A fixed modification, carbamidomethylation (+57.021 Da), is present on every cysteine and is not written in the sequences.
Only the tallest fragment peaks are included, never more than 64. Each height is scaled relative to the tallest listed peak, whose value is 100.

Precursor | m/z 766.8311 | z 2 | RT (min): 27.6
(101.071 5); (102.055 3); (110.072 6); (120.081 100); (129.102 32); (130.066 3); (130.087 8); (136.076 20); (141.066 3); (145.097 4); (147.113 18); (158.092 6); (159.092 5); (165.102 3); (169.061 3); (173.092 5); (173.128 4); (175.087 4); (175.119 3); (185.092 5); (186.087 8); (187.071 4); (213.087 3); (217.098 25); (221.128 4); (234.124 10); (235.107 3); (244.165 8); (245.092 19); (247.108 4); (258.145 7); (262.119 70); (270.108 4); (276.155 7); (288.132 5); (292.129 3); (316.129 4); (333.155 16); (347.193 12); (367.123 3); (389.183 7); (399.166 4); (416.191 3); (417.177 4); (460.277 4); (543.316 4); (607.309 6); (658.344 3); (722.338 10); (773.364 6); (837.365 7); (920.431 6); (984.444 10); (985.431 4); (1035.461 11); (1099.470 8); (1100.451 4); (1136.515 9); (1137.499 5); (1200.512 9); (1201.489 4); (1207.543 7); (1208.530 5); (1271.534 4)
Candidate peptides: {"FNATDFDDM[+15.9949]LAEK": 0.99}
Mods: oxidation on M9 | Elemental formula: C66H97N15O25S | Calculated mass: 1531.6501 Da | Intensity explained: 70% | Backbone bonds with an ion: 10 of 12 | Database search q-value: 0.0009 | Source protein: QM (QM, Q5UBZ7) | Position in protein: 176-188 | Species: Ctenopharyngodon idella
Fragment matches: 102.055 E immonium; 120.081 F immonium; 129.102 y1-H2O; 130.087 y1-NH3; 145.097 int AT-CO; 147.113 y1; 158.092 int NA-CO; 173.092 int AT; 186.087 int NA; 234.124 a2; 245.092 b2-NH3; 258.145 y2-H2O; 262.119 b2; 276.155 y2; 316.129 b3-NH3; 333.155 b3; 347.193 y3; 416.191 b4-H2O; 417.177 b4-NH3; 460.277 y4; 543.316 y5-CH4SO; 607.309 y5; 658.344 y6-CH4SO; 722.338 y6; 773.364 y7-CH4SO; 837.365 y7; 920.431 y8-CH4SO; 1035.461 y9-CH4SO; 1099.470 y9; 1136.515 y10-CH4SO; 1200.512 y10; 1207.543 y11-CH4SO

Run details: The digestion used trypsin. MS/MS acquired on Q Exactive HF.